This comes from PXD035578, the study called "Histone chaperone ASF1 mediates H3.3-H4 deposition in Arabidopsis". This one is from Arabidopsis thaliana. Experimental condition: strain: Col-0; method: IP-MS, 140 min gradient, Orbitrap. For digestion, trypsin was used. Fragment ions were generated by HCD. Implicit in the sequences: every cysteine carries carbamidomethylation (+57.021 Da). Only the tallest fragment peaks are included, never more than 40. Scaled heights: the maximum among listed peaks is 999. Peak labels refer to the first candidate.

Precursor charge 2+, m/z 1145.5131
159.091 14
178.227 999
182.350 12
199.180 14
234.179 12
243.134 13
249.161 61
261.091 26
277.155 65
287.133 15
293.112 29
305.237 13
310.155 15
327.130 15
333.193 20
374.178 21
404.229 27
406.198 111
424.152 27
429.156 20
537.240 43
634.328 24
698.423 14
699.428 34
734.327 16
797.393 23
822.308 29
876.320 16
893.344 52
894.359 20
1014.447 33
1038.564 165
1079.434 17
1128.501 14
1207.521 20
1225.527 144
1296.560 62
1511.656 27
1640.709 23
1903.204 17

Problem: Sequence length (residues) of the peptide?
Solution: A total of 19 residues.

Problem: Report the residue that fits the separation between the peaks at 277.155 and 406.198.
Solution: The two peaks differ by 129.043; this matches glutamate (E), residue mass 129.043.

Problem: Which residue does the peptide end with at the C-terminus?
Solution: Lysine, written K.

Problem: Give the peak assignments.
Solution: [(333.193, "y2 +WK"), (404.229, "y3 +A"), (634.328, "y5 +TE"), (797.393, "y6 +Y"), (1014.447, "y8 +GC"), (1225.527, "y10 +PN"), (1296.560, "y11 +A"), (1511.656, "y13 +SQ"), (1640.709, "y14 +E"), (277.155, "b2 +LY"), (406.198, "b3 +E"), (537.240, "b4 +M"), (1207.521, "y10-18"), (249.161, "a2"), (287.133, "SQA internal"), (374.178, "EMI internal"), (424.152, "YEM internal"), (429.156, "PNGC internal"), (159.091, "imm(W)")]

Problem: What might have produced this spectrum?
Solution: {"LYEMIESQAPNGCYTEAWK": "99%"}

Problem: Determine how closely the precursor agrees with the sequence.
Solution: Compared with the calculated m/z (1145.5114), the error amounts to +1.5 ppm.

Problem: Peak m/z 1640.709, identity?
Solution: m/z 1640.709: y14, the last 14 residues (ESQAPNGCYTEAWK), charge 1+.